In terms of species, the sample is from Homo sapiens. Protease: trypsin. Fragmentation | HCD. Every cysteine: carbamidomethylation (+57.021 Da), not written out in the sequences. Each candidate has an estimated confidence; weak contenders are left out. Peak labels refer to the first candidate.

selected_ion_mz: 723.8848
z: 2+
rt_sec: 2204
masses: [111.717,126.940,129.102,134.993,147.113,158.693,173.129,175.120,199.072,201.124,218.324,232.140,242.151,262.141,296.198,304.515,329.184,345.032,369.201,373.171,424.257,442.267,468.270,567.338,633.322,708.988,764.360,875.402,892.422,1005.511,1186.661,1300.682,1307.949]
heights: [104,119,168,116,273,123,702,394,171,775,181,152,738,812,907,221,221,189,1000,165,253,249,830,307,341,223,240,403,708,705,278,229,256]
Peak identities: 147.113 = y1 +K | 262.141 = y2 +D | 633.322 = y5 +NKE | 764.360 = y6 +M | 892.422 = y7 +Q | 1005.511 = y8 +L | 201.124 = b2 +LS | 442.267 = b4 +IQ | 129.102 = y1-H2O | 373.171 = y3-H2O | 875.402 = y7-NH3 | 296.198 = b3-H2O | 424.257 = b4-H2O | 173.129 = a2 | 242.151 = IQ internal | 329.184 = SIQ internal
Possible identities:
1) LSIQLQMNKEDK, probability 99%
Mods: none
Monoisotopic mass: 1445.7548 Da
Precursor error: +0.2 ppm
Share of listed intensity explained: 61%
Bond coverage: 7 of 11
Protein match: Sentrin-specific protease 6 (SENP6, Q9GZR1)
Position in protein: 517-528
Protein's organism: Homo sapiens
Neutral mass: 1445.755 Da
Residues the ladder does not order: L1-S2, I3-Q4, N8-E10